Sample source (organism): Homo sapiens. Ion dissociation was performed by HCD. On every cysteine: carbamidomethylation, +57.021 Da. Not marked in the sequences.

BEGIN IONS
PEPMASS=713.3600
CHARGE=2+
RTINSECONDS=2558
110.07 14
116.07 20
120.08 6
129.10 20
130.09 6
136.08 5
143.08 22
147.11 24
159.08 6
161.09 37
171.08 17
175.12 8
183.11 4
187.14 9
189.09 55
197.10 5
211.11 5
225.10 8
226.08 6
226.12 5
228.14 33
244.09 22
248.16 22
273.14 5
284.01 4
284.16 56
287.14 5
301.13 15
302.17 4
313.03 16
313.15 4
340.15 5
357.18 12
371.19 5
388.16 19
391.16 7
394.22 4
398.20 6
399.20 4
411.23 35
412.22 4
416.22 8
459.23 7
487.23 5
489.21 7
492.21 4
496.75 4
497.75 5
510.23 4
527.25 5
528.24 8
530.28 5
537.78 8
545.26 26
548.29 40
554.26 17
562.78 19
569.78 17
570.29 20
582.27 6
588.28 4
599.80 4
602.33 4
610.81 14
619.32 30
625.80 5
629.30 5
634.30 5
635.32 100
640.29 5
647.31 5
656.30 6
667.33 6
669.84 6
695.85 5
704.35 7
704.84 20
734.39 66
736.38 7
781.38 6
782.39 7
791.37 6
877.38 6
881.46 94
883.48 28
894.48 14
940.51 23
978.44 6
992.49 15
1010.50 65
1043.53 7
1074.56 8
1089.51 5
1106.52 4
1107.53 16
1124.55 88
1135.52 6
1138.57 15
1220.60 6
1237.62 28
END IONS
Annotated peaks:
147.11  y1
248.16  y2
411.23  y3
548.29  y4
635.32  y5
734.39  y6
881.46  y7
1010.50  y8
1124.55  y9
562.78  y9 2+
1237.62  y10
619.32  y10 2+
669.84  y11 2+
189.09  b2
302.17  b3
416.22  b4
545.26  b5
129.10  y1-H2O
130.09  y1-NH3
530.28  y4-H2O
992.49  y8-H2O
496.75  y8-H2O 2+
1106.52  y9-H2O
1107.53  y9-NH3
554.26  y9-NH3 2+
1220.60  y10-NH3
610.81  y10-NH3 2+
171.08  b2-H2O
284.16  b3-H2O
398.20  b4-H2O
527.25  b5-H2O
528.24  b5-NH3
161.09  a2
704.35  prec-H2O 2+
704.84  prec-NH3 2+
197.10  internal SH-CO
225.10  internal SH
226.08  internal NE-H2O
228.14  internal LN
244.09  internal NE
273.14  internal HY-CO
301.13  internal HY
357.18  internal LNE
388.16  internal SHY
487.23  internal VSHY
489.21  internal SHYT
110.07  imm(H)
120.08  imm(F)
136.08  imm(Y)
Peptide candidates: {"STLNEFVSHYTK": "very high"}
Modified residues: none
Elemental formula: C64H96N16O21
Error: +8.3 ppm
Explained intensity: 74%
Bonds covered: 11 of 11
From protein: Tyrosine-protein kinase FRK (FRK, P42685)
Species: Homo sapiens